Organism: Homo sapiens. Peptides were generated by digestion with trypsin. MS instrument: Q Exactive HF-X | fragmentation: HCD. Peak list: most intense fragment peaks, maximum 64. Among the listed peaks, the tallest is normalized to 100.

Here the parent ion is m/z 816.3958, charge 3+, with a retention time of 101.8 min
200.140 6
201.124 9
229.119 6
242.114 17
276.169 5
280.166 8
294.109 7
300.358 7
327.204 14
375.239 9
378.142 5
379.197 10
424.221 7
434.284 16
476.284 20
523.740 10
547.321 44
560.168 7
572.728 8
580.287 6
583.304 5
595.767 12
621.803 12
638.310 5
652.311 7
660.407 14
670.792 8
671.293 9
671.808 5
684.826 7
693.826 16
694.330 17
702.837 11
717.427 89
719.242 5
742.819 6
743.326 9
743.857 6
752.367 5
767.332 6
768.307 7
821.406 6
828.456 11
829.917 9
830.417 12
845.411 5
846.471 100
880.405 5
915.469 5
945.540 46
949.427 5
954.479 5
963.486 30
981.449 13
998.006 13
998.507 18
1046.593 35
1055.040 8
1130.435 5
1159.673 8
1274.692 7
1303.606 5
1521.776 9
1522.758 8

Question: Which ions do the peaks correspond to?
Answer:
846.471,y8
717.427,y7
945.540,y9
547.321,y5
1046.593,y10
963.486,y18^2+
476.284,y4
998.507,y19-H3PO4^2+ M+1
242.114,b3
660.407,y6
998.006,y19-H3PO4^2+
595.767,b12-H3PO4^2+
830.417,y15^2+ M+1
702.837,b14-H3PO4^2+
828.456,y8-H2O
201.124,TV internal
829.917,y15^2+
1521.776,y14
743.326,b14-H2O^2+ M+1
375.239,y3
1159.673,y11
424.221,b5-H3PO4
1274.692,y12
652.311,b13-H3PO4^2+
742.819,b14-H2O^2+
821.406,y15-NH3^2+
229.119,DL internal
915.469,b10-H3PO4
752.367,b15-H3PO4^2+
276.169,y2
1303.606,b13-H3PO4
378.142,PIS[Phospho] internal

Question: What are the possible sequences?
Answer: SGPIS[Phospho]PGIHSC[Carbamidomethyl]DLTVEGLATVTR (0.99)

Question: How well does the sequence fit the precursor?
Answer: The calculated value is m/z 816.3927, and the resulting error is +3.8 ppm.

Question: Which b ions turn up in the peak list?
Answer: b3.

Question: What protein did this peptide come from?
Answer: tRNA-specific adenosine deaminase 1 (ADAT1, Q9BUB4), residues 223 to 245.

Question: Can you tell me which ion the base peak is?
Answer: Identity of m/z 846.471: y8 - the last 8 residues (EGLATVTR), charge 1+.